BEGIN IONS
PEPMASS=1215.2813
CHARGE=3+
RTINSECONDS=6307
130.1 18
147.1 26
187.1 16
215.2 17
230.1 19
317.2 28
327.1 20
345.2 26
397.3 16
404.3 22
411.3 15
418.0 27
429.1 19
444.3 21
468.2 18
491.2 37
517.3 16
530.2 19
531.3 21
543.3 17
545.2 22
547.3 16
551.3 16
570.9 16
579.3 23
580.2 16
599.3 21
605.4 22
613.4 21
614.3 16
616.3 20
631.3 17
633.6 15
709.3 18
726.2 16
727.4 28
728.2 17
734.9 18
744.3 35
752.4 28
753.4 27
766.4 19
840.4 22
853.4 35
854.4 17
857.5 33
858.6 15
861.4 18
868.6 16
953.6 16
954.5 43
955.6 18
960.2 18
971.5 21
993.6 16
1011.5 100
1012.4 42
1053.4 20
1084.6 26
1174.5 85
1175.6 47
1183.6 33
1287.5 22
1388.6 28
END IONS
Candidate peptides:
- ITTDNAQINLVTQDVTSNDLVTLYGTTFNSSGLK: secure, 99%
PTMs: none | Formula: C157H255N41O58 | Calculated monoisotopic mass: 3642.8265 Da | Explained intensity: 61% | Bond coverage: 19 of 33
Fragment annotation: 1011.5 (y10+) | 1174.5 (y11+) | 1175.6 (y11+ isotope) | 954.5 (y9+) | 1012.4 (y10+ isotope) | 491.2 (y5+) | 853.4 (y8+) | 744.3 (b7+) | 1183.6 (b11+) | 857.5 (b8+) | 752.4 (y7+) | 727.4 (b7-NH3+) | 1388.6 (y13+) | 317.2 (y3+) | 1084.6 (b10+) | 147.1 (y1+) | 404.3 (y4+) | 545.2 (b5+) | 605.4 (y6+) | 840.4 (b8-NH3+) | 599.3 (b6-NH3+) | 971.5 (b9+) | 616.3 (b6+) | 955.6 (y9+ isotope) | 130.1 (y1-NH3+) | 854.4 (y8+ isotope) | 728.2 (b7-NH3+ isotope) | 215.2 (b2+) | 517.3 (a5+) | 953.6 (b9-H2O+) | 187.1 (a2+) | 858.6 (b8+ isotope)

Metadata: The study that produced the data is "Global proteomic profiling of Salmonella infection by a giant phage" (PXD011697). Sample details: organism: Salmonella enterica serovar Typhimurium; material: cells; medium: M9CA medium with glucose. The peptides result from digestion with trypsin. Measured on Orbitrap Fusion Lumos. Low-resolution MS/MS; allow 0.5 m/z on fragment masses.